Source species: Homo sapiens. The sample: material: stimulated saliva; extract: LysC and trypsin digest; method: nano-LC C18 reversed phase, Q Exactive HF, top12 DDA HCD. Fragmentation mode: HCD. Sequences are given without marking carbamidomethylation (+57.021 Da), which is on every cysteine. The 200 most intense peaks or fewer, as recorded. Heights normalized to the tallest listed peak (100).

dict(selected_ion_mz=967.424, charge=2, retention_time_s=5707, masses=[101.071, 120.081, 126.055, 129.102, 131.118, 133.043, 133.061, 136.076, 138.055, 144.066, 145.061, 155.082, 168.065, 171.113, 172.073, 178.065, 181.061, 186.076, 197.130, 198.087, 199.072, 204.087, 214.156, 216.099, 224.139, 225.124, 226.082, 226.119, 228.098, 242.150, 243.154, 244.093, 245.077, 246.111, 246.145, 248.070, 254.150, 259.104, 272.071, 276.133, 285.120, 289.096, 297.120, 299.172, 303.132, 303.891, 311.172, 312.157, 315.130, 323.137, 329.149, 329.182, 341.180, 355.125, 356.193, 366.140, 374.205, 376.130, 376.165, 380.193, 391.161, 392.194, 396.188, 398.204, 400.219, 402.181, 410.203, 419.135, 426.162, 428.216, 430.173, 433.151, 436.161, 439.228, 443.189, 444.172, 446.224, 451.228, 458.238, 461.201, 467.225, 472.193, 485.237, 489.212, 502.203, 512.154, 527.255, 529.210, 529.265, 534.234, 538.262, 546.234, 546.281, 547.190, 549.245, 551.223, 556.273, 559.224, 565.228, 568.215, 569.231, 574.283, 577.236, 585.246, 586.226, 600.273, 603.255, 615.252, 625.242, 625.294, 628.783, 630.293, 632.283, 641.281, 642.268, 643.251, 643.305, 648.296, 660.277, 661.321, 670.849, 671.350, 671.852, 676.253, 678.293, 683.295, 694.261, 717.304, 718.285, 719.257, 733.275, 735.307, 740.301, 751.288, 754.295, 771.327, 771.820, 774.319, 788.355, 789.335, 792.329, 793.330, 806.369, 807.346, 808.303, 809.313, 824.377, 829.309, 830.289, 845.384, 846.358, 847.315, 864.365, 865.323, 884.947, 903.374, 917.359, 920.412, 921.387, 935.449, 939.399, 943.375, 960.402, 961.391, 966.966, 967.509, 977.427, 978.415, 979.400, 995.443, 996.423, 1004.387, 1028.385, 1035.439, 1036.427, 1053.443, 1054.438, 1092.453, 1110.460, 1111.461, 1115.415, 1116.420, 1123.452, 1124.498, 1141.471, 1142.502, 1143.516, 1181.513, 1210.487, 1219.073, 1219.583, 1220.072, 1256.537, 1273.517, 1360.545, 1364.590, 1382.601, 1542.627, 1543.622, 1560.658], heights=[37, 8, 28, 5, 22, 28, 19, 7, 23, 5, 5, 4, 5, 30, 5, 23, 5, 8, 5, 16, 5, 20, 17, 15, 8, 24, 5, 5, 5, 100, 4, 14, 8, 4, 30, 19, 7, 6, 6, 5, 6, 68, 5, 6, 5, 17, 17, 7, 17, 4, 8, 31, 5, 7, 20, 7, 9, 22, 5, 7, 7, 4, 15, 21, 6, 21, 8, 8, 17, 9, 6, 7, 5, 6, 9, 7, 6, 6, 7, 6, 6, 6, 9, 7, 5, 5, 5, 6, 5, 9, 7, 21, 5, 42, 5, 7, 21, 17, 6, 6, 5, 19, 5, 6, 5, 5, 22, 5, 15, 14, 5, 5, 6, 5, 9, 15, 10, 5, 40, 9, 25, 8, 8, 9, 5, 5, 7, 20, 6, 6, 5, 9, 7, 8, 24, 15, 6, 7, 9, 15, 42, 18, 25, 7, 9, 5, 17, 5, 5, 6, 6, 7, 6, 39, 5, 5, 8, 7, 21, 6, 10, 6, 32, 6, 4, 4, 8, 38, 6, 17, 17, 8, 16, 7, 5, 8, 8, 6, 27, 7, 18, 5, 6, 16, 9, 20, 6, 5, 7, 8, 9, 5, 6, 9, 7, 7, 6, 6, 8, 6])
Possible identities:
1) LQSSSASYGGGFGGGSCQLGG, 0.99
Molecular formula: C79H120N24O31S | Explained intensity: 52% | Measured neutral mass: 1932.833 Da | Residues whose order the peaks leave open: L1-Q2, S4-A6, G15-S16
Ions assigned:
| m/z | ion |
|---|---|
| 101.071 | imm Q |
| 120.081 | imm F |
| 133.043 | imm C(cam) |
| 133.061 | y(2)+ |
| 136.076 | imm Y |
| 145.061 | internal-GS |
| 171.113 | internal-LG |
| 172.073 | internal-GGG |
| 198.087 | internal-QS-H2O |
| 214.156 | a(2)+ |
| 216.099 | internal-QS |
| 224.139 | b(2)-H2O+ |
| 225.124 | b(2)-NH3+ |
| 228.098 | internal-SSA-H2O |
| 242.150 | b(2)+ |
| 243.154 | b(2)+ isotope |
| 246.111 | internal-SSA |
| 246.145 | y(3)+ |
| 248.070 | internal-SC |
| 259.104 | internal-GGGS |
| 285.120 | internal-QSS-H2O |
| 289.096 | internal-CQ |
| 299.172 | internal-QLG |
| 303.132 | internal-QSS |
| 311.172 | b(3)-H2O+ |
| 312.157 | b(3)-NH3+ |
| 329.182 | b(3)+ |
| 356.193 | y(4)-H2O+ |
| 374.205 | y(4)+ |
| 376.130 | internal-SCQ |
| 398.204 | b(4)-H2O+ |
| 402.181 | internal-CQL |
| 433.151 | internal-GSCQ |
| 485.237 | b(5)-H2O+ |
| 489.212 | internal-SCQL |
| 534.234 | y(5)+ |
| 556.273 | b(6)-H2O+ |
| 574.283 | b(6)+ |
| 603.255 | y(6)-H2O+ |
| 643.305 | b(7)-H2O+ |
| 660.277 | y(7)-H2O+ |
| 661.321 | b(7)+ |
| 678.293 | y(7)+ |
| 717.304 | y(8)-H2O+ |
| 718.285 | y(8)-NH3+ |
| 735.307 | y(8)+ |
| 774.319 | y(9)-H2O+ |
| 792.329 | y(9)+ |
| 793.330 | y(9)+ isotope |
| 806.369 | b(8)-H2O+ |
| 807.346 | b(8)-NH3+ |
| 824.377 | b(8)+ |
| 864.365 | b(9)-NH3+ |
| 920.412 | b(10)-H2O+ |
| 921.387 | b(10)-NH3+ |
| 939.399 | y(10)+ |
| 977.427 | b(11)-H2O+ |
| 978.415 | b(11)-NH3+ |
| 979.400 | y(11)-NH3+ |
| 995.443 | b(11)+ |
| 996.423 | y(11)+ |
| 1035.439 | y(12)-H2O+ |
| 1036.427 | y(12)-NH3+ |
| 1053.443 | y(12)+ |
| 1054.438 | y(12)+ isotope |
| 1092.453 | y(13)-H2O+ |
| 1110.460 | y(13)+ |
| 1111.461 | y(13)+ isotope |
| 1124.498 | b(12)-H2O+ |
| 1142.502 | b(12)+ |
| 1181.513 | b(13)-H2O+ |
| 1273.517 | y(14)+ |
| 1360.545 | y(15)+ |
| 1382.601 | b(16)-H2O+ |
| 1542.627 | b(17)-H2O+ |
| 1543.622 | b(17)-NH3+ |
| 1560.658 | b(17)+ |